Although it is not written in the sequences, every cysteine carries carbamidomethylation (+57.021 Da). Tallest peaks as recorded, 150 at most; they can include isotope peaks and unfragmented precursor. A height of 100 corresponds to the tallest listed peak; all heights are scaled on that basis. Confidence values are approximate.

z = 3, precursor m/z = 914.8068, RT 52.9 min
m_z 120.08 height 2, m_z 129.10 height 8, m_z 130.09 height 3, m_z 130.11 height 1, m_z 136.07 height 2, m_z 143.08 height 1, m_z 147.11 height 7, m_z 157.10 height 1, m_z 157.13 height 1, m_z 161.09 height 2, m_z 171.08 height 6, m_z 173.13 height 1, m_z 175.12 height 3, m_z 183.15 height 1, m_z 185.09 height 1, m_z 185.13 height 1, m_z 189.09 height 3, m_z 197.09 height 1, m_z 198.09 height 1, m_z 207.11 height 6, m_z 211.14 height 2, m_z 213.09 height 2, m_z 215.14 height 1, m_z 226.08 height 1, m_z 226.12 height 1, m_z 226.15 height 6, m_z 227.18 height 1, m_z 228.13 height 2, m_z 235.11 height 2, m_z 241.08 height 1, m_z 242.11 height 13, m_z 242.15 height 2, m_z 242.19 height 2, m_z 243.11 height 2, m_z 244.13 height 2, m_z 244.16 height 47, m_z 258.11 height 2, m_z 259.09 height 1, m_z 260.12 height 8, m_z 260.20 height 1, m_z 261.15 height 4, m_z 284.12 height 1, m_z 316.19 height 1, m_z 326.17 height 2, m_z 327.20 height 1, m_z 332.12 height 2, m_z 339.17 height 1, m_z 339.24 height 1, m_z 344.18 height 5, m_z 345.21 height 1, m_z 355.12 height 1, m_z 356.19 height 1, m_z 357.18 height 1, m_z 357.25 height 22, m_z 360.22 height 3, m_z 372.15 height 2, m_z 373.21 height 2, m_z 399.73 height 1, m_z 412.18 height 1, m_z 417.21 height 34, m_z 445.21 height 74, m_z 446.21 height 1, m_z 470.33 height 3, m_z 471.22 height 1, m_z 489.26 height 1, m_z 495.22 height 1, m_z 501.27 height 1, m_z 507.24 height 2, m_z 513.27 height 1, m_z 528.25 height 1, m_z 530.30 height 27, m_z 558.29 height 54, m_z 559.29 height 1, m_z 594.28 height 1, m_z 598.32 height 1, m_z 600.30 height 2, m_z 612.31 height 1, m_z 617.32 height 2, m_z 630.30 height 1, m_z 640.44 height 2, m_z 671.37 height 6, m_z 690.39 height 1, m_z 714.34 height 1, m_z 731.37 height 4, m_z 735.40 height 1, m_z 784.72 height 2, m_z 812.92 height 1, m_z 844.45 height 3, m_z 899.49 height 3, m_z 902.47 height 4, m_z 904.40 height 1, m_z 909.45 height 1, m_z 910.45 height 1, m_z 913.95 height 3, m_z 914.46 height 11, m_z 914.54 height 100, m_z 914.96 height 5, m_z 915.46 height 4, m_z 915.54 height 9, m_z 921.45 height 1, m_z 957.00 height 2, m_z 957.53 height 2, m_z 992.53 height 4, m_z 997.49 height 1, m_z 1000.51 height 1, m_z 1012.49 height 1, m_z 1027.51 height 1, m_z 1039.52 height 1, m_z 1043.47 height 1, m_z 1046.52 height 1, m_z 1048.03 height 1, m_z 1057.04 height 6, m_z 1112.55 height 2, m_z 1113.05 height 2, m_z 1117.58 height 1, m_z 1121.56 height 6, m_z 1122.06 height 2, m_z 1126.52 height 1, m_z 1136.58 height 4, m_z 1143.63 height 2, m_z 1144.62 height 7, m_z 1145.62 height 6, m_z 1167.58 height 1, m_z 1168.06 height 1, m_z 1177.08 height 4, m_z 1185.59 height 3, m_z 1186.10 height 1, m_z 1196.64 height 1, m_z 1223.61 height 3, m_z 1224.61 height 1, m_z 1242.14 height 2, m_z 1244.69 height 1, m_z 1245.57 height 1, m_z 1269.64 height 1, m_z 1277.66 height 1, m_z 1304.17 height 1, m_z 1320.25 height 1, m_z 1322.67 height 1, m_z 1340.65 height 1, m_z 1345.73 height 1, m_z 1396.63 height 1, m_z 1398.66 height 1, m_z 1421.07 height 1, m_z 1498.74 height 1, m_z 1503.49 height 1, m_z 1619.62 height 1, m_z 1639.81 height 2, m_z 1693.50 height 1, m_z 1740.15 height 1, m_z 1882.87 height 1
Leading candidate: TSALQEEADSIQRNELLLNQEVNK (confidence 99%)
Modifications: none
Calculated monoisotopic mass: 2741.3832 Da
Cleavages seen: 17 of 23
Protein: Nesprin-2 (SYNE2, Q8WXH0)
Location: 2952-2975
Taxon: Homo sapiens
Stretches of unproven order: T1-S2, S10-Q12, R13-L16
Marked peaks: y1 (147.11), y2 (261.15), y3 (360.22), y4 (489.26), y5 (617.32), y6 (731.37), y7 (844.45), y8 (957.53), y12(2+) (735.40), y15(2+) (899.49), y16(2+) (957.00), y17(2+) (992.53), y18(2+) (1057.04), y19(2+) (1121.56), y20(2+) (1185.59), y21(2+) (1242.14), y22(2+) (1277.66), b2 (189.09), b3 (260.12), b4 (373.21), b5 (501.27), b6 (630.30), y1-H2O (129.10), y1-NH3 (130.09), y2-NH3 (244.13), y5-NH3 (600.30), y6-NH3 (714.34), y6-H2O(2+) (357.18), y18-H2O(2+) (1048.03), y19-H2O(2+) (1112.55), y20-NH3(2+) (1177.08), b2-H2O (171.08), b3-H2O (242.11), a2 (161.09), a4 (345.21), internal LNQ (356.19), internal NQE (372.15), internal NQEV (471.22), internal QRNE (528.25), y1-H2O 13C (130.11), y19-H2O(2+) 13C (1113.05), y19(2+) 13C (1122.06), y20(2+) 13C (1186.10)

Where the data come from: The sample material stems from Homo sapiens. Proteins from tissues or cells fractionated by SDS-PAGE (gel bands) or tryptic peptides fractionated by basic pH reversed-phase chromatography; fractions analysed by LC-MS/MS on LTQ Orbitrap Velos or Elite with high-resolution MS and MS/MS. Sample conditions: clinical group: histologically normal; time: fetal; material: testis; extract: basic reversed-phase peptide fractionation; method: basic reversed-phase fractionation, LTQ Orbitrap Elite; fraction: 25. Digest: trypsin. Fragmentation was carried out by HCD.